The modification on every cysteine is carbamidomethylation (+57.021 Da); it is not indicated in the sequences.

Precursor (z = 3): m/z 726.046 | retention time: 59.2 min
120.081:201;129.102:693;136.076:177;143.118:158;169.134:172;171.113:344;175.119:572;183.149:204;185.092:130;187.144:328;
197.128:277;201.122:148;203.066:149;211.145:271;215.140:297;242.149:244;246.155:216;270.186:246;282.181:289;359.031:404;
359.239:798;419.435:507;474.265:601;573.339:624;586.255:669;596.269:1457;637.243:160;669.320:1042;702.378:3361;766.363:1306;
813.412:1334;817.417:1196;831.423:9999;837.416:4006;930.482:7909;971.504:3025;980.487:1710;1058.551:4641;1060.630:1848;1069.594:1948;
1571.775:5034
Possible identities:
1. AVAPSN(+0.98)GAPAPLAQVEEVDIAR	probable
Molecular formula: C94H154N26O33; Calculated monoisotopic mass: 2175.1172 Da; Explained intensity: 65%; Cleavages seen: 14 of 21; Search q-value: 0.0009; Protein's organism: Chlamydomonas reinhardtii; Observed mass: 2175.116 Da
Ions assigned: a2 = 143.118 | b2 = 171.113 | y1 = 175.119 | internal PL-28 = 183.149 | internal PS = 185.092 | internal SN(+0.98) = 203.066 | internal PL = 211.145 | b3 = 242.149 | y2 = 246.155 | internal APL = 282.181 | y3 = 359.239 | y4 = 474.265 | y5 = 573.339 | b8 = 669.320 | y6 = 702.378 | b9 = 766.363 | y7-18 = 813.412 | y7 = 831.423 | b10 = 837.416 | y8 = 930.482 | y9 = 1058.551

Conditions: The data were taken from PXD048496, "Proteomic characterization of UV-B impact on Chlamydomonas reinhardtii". The origin of the sample is Chlamydomonas reinhardtii. Sample details: material: cells, membrane-enriched pellet; treatment: UV-B; time: 16 h; medium: High Salt Medium. Proteolytic enzyme: trypsin. Data were collected on Q Exactive HF.